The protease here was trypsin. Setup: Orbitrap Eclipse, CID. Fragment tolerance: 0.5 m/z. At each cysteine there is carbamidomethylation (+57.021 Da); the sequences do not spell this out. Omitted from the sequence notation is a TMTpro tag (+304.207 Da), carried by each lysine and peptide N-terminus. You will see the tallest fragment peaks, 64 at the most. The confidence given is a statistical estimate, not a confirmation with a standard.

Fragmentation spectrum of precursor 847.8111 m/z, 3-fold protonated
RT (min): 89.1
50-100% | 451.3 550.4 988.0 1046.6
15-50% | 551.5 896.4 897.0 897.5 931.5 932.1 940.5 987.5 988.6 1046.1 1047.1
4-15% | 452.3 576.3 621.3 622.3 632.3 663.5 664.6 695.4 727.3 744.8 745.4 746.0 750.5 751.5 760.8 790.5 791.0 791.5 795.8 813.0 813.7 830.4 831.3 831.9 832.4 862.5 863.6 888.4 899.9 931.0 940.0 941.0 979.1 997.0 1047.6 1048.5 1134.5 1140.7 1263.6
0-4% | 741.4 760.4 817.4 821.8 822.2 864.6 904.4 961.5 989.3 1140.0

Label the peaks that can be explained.
451.3	y1
452.3	y1 M+1
550.4	y2
551.5	y2 M+1
576.3	b3
632.3	b11²⁺
663.5	y3
664.6	y3 M+1
750.5	y4
790.5	b14²⁺
862.5	b7
863.6	y5
864.6	y5 M+1
897.0	b16²⁺
931.0	b17-H2O²⁺ or y16-H2O²⁺
940.0	b17²⁺ or y16²⁺
987.5	b18-H2O²⁺
1046.6	b19²⁺
1263.6	b11

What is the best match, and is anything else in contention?
TGLSGAANASEGCVVLSLVK, probability 99%

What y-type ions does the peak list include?
y1, y2, y3, y4 and y5.

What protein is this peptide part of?
Glycolate dehydrogenase, subunit GlcD (KY5_3065c, A0A291Q9D2), residues 74 to 93.

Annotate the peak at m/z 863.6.
The ion y5 accounts for m/z 863.6: the last 5 residues (LSLVK), charge 1+.

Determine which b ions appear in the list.
b3, b7, b11, b14, b16 and b19.